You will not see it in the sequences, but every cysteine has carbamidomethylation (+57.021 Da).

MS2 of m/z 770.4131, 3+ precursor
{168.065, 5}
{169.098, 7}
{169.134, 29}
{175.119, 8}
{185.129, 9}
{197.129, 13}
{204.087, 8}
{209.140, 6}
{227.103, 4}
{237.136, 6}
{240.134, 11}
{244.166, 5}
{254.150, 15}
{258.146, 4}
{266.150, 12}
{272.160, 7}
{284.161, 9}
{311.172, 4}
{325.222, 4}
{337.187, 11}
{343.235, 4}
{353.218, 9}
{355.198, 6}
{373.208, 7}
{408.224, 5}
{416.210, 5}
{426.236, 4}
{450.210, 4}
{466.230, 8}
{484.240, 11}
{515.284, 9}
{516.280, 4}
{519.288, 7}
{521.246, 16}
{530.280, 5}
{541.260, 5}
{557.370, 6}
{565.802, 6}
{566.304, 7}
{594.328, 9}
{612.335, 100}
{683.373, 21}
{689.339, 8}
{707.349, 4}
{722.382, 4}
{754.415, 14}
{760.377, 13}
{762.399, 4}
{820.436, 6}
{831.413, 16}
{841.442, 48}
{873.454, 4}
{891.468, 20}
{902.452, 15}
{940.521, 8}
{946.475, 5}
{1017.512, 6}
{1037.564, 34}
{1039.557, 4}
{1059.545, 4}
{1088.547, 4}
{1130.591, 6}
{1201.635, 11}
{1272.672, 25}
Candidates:
* LASVPSGHAAPAAAAPVSAAPPAAEK	0.99
PTMs: none; Elemental formula: C102H165N29O32; Calculated monoisotopic mass: 2308.2175 Da; Intensity explained: 75%; Cleavages seen: 14 of 25; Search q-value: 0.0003; Species: Trichuris suis; Residues the ladder does not order: L1-A2, V4-G7, H8-A9, P11-A12, A20-P21, P22-K26
Fragment assignments:
169.098 internal-AP
169.134 internal-VP-CO
185.129 b2
197.129 internal-VP
240.134 internal-AAP
244.166 a3
254.150 b3-H2O
258.146 y5^2
266.150 internal-APP
272.160 b3
284.161 internal-SVP
311.172 internal-AAPA
337.187 internal-AAPP
353.218 b4-H2O
355.198 internal-ASVP
426.236 internal-PVSAA
450.210 internal-PSGHA
466.230 internal-PPAAE
515.284 y5
519.288 y11^2
521.246 internal-PSGHAA
530.280 b12^2
565.802 b13^2
566.304 b13^2 iso1
594.328 b7-H2O
612.335 b7
683.373 y7
754.415 y8
820.436 b9
841.442 y9
873.454 b10-H2O
891.468 b10
940.521 y10
1037.564 y11
1130.591 b13
1201.635 b14
1272.672 b15

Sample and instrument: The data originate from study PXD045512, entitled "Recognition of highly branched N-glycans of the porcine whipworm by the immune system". The material is from Trichuris suis. The study characterises N-glycans of the porcine whipworm Trichuris suis and tests their recognition by lectins, C-reactive protein and infected pig sera using a natural glycan microarray. The deposited LC-MS/MS run is a proteomic identification of a selected SDS-PAGE gel band from worm material. Proteins were proteolysed with trypsin. The mass spectrometer used for acquisition was Q Exactive.